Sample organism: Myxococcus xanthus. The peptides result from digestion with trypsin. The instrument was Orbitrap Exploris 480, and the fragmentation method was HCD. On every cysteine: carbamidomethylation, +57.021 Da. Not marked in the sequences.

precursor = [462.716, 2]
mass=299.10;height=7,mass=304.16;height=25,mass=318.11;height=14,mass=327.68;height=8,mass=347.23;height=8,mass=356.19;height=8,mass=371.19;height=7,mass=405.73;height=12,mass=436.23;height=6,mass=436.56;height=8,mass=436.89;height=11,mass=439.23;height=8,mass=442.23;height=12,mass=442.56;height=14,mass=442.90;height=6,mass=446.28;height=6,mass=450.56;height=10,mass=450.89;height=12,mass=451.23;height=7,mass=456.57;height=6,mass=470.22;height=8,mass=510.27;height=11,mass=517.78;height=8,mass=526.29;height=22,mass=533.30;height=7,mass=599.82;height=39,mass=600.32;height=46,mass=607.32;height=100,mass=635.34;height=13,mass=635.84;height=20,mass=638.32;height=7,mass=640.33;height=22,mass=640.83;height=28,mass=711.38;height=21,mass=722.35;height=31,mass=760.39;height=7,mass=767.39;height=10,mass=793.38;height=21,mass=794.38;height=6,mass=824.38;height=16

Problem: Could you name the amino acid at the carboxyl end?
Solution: The residue is arginine (R).

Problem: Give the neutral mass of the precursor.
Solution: The m/z less the proton mass (1.00728), all multiplied by 2, is 923.417 Da.

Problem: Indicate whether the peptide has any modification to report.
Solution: No modifications to list.

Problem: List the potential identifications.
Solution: MADPATYR (almost certain, 99%)

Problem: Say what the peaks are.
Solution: y3 +TYR at 439.23, y4 +A at 510.27, y5 +P at 607.32, y5 2+ at 304.16, y6 +D at 722.35, y7 +A at 793.38, b3 +MAD at 318.11